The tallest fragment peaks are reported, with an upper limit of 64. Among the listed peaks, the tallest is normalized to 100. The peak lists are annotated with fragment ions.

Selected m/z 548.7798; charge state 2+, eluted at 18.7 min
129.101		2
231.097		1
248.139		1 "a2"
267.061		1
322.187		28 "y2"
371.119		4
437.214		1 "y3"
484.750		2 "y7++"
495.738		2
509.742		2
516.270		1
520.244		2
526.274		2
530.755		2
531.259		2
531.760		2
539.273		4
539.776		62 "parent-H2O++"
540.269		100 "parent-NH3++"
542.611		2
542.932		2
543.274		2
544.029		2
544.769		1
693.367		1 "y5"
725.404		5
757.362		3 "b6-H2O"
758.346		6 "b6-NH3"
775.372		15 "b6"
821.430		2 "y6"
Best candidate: QFQQKDFR
Est. probability: 0.99
Other possibilities: none found
Modified residues: none | Chemical formula: C49H73N15O14 | Theoretical neutral mass: 1095.5461 Da | Precursor mass error: -1.0 ppm | Explained intensity: 85% | Measured neutral mass: 1095.545 Da | Order not fixed by the main ion series: Q4-K5, F7-R8

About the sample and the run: Recorded for this sample: run type: standard. For these spectra the fragmentation method was HCD. Origin: chemical peptide synthesis.